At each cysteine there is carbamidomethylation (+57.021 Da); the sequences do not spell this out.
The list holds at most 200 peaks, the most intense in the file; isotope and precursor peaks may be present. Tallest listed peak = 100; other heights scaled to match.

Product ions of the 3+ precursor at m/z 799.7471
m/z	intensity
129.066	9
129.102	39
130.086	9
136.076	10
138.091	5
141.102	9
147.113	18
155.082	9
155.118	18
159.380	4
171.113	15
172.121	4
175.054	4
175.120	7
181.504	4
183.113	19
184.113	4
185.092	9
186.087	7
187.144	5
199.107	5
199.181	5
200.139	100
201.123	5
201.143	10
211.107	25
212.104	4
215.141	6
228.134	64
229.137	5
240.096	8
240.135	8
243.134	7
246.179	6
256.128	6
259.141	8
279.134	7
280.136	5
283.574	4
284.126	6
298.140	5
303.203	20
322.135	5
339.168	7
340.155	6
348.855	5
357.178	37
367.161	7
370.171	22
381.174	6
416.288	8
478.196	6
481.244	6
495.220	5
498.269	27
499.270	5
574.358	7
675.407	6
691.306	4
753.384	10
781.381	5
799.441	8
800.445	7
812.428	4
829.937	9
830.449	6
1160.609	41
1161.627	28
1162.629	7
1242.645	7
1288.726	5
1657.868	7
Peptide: NLEQGPTPSGQKPGETTTGTLGVK [90%]
Modified residues: none
Calculated monoisotopic mass: 2396.2183 Da
Error: +0.5 ppm
Intensity explained: 65%
Bond coverage: 11 of 23
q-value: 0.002
Order not shown by the fragments: N1-L2, Q4-T7, P8-Q11, P13-T17, G19-T20
Ions assigned:
a2	200.139
b2	228.134
y12	1160.609
y1-H2O	129.102
b3	357.178
internal PSGQK	498.269
b2-NH3	211.107
internal PSGQ	370.171
y3	303.203
y1	147.113
internal LG	171.113
a2 isotope	201.143
y1-NH3	130.086
internal GP	155.082
internal PS	185.092
y4	416.288
internal LE	243.134
b3-H2O	339.168
y6	574.358
y17	1657.868
internal QG	186.087
b3-NH3	340.155
y7	675.407
internal TL	215.141
internal GPT	256.128
internal PGE	284.126
y2	246.179
b2 isotope	229.137
internal PT	199.107
y13	1288.726
internal TL-CO	187.144
internal PSGQK isotope	499.270

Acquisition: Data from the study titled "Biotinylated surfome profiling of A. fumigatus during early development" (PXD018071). Sample source (organism): Aspergillus fumigatus CEA10. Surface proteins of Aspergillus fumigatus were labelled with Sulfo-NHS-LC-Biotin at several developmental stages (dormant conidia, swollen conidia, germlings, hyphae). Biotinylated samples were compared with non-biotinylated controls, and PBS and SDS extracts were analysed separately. Enzyme: trypsin. MS instrument: Q Exactive HF.